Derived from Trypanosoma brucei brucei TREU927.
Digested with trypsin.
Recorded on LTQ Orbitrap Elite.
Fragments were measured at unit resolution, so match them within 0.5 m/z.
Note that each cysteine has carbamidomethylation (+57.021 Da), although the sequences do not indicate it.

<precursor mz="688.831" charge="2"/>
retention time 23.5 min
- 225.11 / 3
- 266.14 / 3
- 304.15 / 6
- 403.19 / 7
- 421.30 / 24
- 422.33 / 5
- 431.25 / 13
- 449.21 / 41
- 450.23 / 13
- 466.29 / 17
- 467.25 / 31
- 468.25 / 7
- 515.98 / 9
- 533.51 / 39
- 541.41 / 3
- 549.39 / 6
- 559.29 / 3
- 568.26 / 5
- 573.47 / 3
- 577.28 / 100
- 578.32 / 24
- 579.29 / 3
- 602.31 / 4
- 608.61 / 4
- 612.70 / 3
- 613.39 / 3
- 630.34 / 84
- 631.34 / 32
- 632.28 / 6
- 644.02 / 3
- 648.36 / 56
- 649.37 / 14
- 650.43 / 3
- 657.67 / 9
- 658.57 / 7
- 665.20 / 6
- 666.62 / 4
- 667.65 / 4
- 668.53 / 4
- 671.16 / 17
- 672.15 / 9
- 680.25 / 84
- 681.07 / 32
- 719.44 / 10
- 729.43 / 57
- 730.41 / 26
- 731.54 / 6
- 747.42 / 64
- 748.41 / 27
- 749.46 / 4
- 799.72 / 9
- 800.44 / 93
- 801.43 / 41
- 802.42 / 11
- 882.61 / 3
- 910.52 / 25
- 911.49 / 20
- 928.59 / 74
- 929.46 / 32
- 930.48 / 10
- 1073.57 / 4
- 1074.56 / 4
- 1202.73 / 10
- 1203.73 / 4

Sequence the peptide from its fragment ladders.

Precursor: m/z 688.831; charge: 2+; neutral mass: 1375.647 Da.

y-ion series, C-terminus onward, starting at 19.018 (water plus a proton):
y2 304.15: +285.13 = a gap consistent with E + R, or V + W
y3 467.25: +163.10 = Y
y4 630.34: +163.09 = Y
y5 729.43: +99.09 = V
y6 800.44: +71.01 = A
y7 928.59: +128.15 = K/Q
Mass difference, last y ion to MH+: 448.06 = an unread stretch

b ladder as read from the N-terminus, with a proton (1.007) as the base:
b2 225.11: +224.10 = a gap consistent with H + S
b4 449.21: +224.10 = a gap consistent with H + S
b5 577.28: +128.07 = K/Q
b6 648.36: +71.08 = A
b7 747.42: +99.06 = V
b8 910.52: +163.10 = Y
b9 1073.57: +163.05 = Y
b10 1202.73: +129.16 = E
Last b ion to whole peptide (MH+, less water): 155.91 = R

Reading, N- to C-terminus: [224.10 Da][224.10 Da](K/Q)AVYYER (unresolved stretches are given as masses).

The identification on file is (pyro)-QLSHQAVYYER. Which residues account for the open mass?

The gap of 224.10 is (pyro)-QL, calculated 224.116.
The gap of 224.10 is SH, calculated 224.091.
Its calculated mass is 1375.652 Da, and the precursor gives 1375.647.

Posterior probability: 0.99
Matched peaks: b5 at 577.28 | y6 at 800.44 | y4 at 630.34 | precursor-H2O²⁺ at 680.25 | y7 at 928.59 | b7 at 747.42 | y5 at 729.43 | b6 at 648.36 | b4 at 449.21 | y6 M+1 at 801.43 | y8²⁺ at 533.51 | y7 M+1 at 929.46 | y4 M+1 at 631.34 | y3 at 467.25 | b7 M+1 at 748.41 | b8 at 910.52 | b5 M+1 at 578.32 | a4 at 421.30 | b6 M+1 at 649.37 | b4-H2O at 431.25 | b10 at 1202.73 | a7 at 719.44 | y3 M+1 at 468.25 | a5 at 549.39 | y2 at 304.15 | b9 at 1073.57 | b9 M+1 at 1074.56 | b10 M+1 at 1203.73 | b2 at 225.11 | y4-NH3 at 613.39 | b5-H2O at 559.29